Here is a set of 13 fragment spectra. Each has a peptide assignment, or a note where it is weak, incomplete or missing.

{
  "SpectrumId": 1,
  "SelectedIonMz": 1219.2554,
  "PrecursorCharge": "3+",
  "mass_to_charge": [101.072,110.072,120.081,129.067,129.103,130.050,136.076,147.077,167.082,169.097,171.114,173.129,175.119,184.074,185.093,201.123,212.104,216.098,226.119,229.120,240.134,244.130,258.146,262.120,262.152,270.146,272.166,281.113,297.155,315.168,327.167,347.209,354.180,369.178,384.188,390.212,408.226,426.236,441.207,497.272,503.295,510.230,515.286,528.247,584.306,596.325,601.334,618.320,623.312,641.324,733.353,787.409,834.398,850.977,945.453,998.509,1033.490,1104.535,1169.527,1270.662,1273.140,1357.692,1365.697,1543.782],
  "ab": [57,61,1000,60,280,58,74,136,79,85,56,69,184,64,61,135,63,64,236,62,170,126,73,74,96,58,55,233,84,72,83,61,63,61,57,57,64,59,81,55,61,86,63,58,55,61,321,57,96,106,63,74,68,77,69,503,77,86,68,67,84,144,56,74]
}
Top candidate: no peptide assigned

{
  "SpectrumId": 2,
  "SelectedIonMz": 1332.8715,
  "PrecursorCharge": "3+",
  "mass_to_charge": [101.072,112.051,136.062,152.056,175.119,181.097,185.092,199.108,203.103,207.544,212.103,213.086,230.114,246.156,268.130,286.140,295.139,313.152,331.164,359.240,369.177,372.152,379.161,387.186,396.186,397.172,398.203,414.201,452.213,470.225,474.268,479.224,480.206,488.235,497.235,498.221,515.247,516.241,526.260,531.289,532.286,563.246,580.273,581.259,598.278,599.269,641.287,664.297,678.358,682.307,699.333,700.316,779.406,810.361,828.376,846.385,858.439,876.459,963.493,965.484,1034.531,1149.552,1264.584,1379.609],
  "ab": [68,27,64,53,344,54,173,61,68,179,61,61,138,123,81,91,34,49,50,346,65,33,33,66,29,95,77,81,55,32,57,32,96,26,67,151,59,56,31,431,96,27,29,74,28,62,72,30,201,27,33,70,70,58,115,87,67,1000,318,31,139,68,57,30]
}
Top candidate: unidentified

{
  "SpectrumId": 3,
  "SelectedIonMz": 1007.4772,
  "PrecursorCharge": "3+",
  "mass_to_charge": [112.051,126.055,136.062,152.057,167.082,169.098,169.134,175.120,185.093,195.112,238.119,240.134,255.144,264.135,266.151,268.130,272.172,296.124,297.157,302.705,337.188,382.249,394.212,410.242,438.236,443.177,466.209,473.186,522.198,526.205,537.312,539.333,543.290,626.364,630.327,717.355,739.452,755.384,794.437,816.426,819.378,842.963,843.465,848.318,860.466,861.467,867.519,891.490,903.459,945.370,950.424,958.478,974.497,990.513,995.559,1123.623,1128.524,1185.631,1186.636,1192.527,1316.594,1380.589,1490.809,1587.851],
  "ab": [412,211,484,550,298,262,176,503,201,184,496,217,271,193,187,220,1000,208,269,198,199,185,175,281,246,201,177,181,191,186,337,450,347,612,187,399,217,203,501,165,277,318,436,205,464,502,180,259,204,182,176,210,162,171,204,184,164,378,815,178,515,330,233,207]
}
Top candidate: unknown

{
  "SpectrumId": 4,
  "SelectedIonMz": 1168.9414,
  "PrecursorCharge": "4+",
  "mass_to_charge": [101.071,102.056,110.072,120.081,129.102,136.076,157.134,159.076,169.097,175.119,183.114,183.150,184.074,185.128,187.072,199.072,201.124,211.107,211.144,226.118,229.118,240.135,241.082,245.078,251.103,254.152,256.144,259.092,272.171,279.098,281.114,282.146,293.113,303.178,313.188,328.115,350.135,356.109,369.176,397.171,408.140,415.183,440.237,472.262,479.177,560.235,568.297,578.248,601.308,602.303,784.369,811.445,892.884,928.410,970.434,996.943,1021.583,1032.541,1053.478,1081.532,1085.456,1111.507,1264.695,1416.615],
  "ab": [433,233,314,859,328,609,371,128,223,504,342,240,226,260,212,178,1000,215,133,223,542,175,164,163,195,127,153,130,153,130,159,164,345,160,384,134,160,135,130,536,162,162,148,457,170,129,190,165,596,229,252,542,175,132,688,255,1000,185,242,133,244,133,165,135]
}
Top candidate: unidentified

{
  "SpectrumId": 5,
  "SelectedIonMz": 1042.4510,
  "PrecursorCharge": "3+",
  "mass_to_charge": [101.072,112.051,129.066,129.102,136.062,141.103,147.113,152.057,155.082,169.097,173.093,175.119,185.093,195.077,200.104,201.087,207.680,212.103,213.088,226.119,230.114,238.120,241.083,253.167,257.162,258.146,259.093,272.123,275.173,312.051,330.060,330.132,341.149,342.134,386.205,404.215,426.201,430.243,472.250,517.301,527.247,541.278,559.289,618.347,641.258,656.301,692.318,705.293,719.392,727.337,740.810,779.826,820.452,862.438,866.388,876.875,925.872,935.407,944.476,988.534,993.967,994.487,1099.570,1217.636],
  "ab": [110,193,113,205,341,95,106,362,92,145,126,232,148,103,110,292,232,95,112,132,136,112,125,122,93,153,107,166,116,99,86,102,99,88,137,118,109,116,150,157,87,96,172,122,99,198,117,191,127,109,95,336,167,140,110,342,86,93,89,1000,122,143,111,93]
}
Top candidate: not identified

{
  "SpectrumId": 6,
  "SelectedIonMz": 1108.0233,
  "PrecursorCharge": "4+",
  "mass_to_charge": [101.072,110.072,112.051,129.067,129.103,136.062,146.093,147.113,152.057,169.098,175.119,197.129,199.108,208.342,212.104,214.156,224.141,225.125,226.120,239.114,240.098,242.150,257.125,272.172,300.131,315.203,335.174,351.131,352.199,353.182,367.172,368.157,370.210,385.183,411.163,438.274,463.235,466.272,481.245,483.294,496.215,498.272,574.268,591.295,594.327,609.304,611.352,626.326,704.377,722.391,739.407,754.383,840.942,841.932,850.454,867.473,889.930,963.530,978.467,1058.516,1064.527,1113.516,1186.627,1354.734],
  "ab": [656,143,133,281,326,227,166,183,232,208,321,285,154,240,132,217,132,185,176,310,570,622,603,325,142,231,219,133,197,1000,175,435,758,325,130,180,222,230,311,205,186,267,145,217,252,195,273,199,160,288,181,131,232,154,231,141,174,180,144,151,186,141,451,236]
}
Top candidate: not identified

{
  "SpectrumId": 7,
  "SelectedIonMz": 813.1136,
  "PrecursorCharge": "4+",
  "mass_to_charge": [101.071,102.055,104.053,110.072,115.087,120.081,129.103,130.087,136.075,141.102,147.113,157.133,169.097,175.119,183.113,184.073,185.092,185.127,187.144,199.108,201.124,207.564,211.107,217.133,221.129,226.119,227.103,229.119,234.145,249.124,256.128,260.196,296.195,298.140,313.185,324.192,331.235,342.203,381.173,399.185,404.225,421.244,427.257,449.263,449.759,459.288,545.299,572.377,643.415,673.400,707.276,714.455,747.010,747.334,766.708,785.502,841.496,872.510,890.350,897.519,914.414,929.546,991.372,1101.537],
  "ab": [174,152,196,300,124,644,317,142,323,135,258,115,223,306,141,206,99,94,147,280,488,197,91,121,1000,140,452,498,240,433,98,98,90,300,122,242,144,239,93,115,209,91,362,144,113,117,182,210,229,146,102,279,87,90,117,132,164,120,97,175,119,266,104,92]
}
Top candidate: no peptide assigned

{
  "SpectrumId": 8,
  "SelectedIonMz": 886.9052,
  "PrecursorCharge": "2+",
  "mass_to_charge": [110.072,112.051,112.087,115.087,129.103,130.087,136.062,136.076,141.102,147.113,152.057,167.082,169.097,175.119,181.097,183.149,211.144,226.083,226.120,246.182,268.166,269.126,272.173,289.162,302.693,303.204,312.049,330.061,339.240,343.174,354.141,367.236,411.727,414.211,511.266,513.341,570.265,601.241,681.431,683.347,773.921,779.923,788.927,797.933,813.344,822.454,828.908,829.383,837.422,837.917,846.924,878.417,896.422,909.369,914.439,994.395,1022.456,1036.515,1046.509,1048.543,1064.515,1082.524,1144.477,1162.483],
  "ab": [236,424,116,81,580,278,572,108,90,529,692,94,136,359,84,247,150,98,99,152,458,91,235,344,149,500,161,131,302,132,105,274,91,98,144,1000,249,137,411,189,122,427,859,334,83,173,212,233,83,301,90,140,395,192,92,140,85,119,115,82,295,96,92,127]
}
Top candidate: RGEASS(ph)ISGS(ph)PAPLGVK
Probability correct: 40%
Other contenders: RGEAS(ph)SISGS(ph)PAPLGVK (20%); RGEASS(ph)IS(ph)GSPAPLGVK (15%); RGEASSIS(ph)GS(ph)PAPLGVK (15%)
Too few site-determining ions to place the modification firmly.
Fragment assignments (first sequence): 112.087 = imm(R-NH3); 129.103 = y1-H2O+; 130.087 = y1-NH3+; 147.113 = y1+; 246.182 = y2+; 268.166 = int PLG; 303.204 = y3+; 343.174 = b3+; 367.236 = int PLGV; 414.211 = b4+; 513.341 = y5+; 570.265 = b6-H3PO4+; 681.431 = y7+; 683.347 = b7-H3PO4+; 837.917 = precursor-H3PO4++; 994.395 = b10-H3PO4+; 1162.483 = b12-H3PO4+

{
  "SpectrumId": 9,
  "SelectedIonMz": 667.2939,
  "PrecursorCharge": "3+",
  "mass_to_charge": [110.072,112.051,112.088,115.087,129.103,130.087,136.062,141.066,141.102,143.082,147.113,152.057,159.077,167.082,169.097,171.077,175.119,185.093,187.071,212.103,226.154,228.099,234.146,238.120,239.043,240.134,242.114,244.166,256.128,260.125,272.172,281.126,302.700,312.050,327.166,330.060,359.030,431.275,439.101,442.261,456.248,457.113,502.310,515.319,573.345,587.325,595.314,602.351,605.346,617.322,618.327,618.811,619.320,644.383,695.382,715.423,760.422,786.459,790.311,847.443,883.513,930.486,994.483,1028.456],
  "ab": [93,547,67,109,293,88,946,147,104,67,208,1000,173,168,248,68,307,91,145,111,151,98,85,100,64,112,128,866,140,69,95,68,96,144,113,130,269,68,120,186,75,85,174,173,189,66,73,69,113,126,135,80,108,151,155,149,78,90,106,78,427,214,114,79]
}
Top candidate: SAS(ph)SS(ph)PNPSAAPAAAAAAGKR
Probability correct: 30%
Other contenders: S(ph)ASSS(ph)PNPSAAPAAAAAAGKR (25%); SASS(ph)S(ph)PNPSAAPAAAAAAGKR (25%); SAS(ph)S(ph)SPNPSAAPAAAAAAGKR (5%)
Too few site-determining ions to place the modification firmly.
Fragment assignments (first sequence): 112.088 = imm(R-NH3); 141.066 = b2-H2O+; 159.077 = b2+; 175.119 = y1+; 228.099 = b3-H3PO4+; 238.120 = int PSA-H2O; 240.134 = int AAP; 256.128 = int PSA; 327.166 = int PSAA; 431.275 = y4+; 442.261 = y10++; 502.310 = y5+; 573.345 = y6+; 605.346 = y14++; 644.383 = y7+; 715.423 = y8+; 786.459 = y9+; 883.513 = y10+

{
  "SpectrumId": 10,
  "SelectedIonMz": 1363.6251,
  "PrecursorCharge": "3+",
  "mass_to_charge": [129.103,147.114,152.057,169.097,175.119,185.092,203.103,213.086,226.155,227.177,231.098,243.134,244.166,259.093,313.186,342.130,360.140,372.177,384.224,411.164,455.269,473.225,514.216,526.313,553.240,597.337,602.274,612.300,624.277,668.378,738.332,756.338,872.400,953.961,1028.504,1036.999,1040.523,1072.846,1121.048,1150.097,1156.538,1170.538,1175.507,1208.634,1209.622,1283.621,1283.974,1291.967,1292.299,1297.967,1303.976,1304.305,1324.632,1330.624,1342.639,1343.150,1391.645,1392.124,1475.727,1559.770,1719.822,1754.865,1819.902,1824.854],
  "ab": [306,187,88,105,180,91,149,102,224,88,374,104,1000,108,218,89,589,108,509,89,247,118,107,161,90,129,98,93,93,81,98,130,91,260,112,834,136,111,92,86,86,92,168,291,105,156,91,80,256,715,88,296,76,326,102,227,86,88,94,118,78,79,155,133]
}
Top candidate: no reliable match

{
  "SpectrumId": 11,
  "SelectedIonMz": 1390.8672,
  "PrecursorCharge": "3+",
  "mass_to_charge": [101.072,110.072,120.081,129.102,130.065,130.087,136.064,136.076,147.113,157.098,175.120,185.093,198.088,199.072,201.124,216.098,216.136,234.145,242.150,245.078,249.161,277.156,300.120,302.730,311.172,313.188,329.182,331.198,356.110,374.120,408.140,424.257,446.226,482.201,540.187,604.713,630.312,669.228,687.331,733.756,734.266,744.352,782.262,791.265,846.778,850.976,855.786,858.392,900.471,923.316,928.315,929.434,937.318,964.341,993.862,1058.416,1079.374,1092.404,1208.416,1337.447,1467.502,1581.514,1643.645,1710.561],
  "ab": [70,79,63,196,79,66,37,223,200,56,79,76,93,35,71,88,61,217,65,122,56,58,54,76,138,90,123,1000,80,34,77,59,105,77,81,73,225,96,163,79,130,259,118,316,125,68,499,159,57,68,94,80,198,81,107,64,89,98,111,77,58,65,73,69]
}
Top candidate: no confident match

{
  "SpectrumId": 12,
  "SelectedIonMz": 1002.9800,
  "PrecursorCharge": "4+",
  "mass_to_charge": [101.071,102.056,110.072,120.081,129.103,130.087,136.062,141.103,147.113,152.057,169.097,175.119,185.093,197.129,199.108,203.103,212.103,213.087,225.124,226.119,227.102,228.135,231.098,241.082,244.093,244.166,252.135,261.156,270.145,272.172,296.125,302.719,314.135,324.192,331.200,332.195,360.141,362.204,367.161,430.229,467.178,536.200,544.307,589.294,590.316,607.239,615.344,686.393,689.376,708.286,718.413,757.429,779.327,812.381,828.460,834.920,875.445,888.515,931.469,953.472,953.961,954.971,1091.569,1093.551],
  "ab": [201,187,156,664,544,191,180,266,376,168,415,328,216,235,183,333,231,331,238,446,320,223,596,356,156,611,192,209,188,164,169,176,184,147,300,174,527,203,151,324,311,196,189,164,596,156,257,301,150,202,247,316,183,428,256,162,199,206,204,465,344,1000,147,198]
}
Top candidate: unidentified

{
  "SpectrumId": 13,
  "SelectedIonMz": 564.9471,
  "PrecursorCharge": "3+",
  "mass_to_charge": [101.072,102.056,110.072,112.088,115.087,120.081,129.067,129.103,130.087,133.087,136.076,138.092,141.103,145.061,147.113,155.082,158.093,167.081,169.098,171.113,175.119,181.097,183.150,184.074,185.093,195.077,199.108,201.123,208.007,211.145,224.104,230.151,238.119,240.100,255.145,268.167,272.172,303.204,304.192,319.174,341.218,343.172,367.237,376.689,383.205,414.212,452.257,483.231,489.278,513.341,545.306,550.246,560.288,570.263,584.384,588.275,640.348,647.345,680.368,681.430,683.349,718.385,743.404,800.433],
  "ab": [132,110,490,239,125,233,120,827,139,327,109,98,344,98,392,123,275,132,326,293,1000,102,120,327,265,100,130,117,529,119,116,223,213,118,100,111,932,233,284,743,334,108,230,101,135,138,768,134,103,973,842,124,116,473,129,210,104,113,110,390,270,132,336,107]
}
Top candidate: RGEASSIS(ph)GSPAPLGVK
Probability correct: 50%
Other contenders: RGEASSISGS(ph)PAPLGVK (35%); RGEAS(ph)SISGSPAPLGVK (10%)
Too few site-determining ions to place the modification firmly.
Fragment assignments (first sequence): 102.056 = imm(E); 112.088 = imm(R-NH3); 129.103 = y1-H2O+; 130.087 = y1-NH3+; 147.113 = y1+; 268.167 = int PLG; 303.204 = y3+; 341.218 = y7++; 343.172 = b3+; 367.237 = int PLGV; 414.212 = b4+; 483.231 = b5-H2O+; 513.341 = y5+; 560.288 = a6+; 570.263 = b6-H2O+; 584.384 = y6+; 588.275 = b6+; 681.430 = y7+; 683.349 = b7-H2O+

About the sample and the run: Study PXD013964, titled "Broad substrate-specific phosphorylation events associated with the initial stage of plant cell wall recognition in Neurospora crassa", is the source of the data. The origin of the sample is Neurospora crassa. Recorded on Q Exactive.